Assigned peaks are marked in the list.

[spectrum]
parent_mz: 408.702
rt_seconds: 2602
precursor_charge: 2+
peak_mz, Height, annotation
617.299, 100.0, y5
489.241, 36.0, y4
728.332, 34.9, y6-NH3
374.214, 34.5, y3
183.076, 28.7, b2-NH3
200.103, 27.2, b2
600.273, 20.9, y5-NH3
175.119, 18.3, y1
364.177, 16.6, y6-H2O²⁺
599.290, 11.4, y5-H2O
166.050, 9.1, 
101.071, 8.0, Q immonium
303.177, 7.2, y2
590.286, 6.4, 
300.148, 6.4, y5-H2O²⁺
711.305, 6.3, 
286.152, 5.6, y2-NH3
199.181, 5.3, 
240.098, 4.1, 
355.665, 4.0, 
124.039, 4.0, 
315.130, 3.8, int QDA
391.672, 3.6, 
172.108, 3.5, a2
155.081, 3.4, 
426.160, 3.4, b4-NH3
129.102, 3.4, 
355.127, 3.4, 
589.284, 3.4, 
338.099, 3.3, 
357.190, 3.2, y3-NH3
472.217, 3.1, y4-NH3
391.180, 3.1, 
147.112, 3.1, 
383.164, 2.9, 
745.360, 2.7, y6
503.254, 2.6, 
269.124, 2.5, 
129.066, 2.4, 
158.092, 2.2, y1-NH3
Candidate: AQQDAQR
Confidence: almost certain
Formula: C31H53N13O13 | Calculated monoisotopic mass: 815.3886 Da | Share of listed intensity explained: 83% | Cleavages seen: 6 of 6 | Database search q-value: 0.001 | From protein: Prohibitin-2 (PHB2, P50085) | Taxon: Saccharomyces cerevisiae | Measured neutral mass: 815.389 Da | Termini: one end was not made by the enzyme | Residues whose order the peaks leave open: none

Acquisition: Sample source (organism): Saccharomyces cerevisiae. Sample conditions: material: mitochondria. Proteins were subjected to digestion with trypsin. Instrument | Orbitrap Exploris 480.